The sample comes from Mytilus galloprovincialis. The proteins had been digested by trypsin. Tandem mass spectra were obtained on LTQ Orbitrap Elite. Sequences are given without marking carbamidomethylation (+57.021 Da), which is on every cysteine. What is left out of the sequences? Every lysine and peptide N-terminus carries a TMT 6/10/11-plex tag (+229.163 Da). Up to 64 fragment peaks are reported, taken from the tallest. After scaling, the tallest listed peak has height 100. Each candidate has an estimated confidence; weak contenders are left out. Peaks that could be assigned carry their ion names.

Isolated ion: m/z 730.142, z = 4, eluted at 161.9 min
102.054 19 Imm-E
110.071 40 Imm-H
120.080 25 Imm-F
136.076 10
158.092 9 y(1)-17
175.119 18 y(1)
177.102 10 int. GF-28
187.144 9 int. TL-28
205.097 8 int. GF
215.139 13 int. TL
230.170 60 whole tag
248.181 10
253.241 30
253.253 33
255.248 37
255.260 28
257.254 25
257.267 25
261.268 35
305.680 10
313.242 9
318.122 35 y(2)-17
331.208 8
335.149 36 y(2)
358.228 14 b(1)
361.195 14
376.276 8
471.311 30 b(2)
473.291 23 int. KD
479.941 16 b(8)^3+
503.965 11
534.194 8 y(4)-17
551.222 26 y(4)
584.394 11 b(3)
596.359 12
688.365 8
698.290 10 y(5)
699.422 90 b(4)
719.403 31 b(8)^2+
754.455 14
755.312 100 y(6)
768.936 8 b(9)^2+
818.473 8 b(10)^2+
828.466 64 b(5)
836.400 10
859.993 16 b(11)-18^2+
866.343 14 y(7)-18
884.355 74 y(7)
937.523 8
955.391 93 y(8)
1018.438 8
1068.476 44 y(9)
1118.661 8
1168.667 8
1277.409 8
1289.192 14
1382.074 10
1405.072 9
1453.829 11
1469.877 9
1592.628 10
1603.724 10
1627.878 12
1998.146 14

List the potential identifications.
1) QLLDEHKDVVTLLAEGFSECR, probability 0.99

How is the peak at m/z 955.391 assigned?
The ion y(8) gives the peak at m/z 955.391; it corresponds to the last 8 residues (AEGFSECR), charge 1+.

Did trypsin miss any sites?
The peptide has 1, after K7.

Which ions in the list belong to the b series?
b1, b2, b3, b4, b5, b8, b9 and b10.

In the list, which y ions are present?
y1, y2, y4, y5, y6, y7, y8 and y9.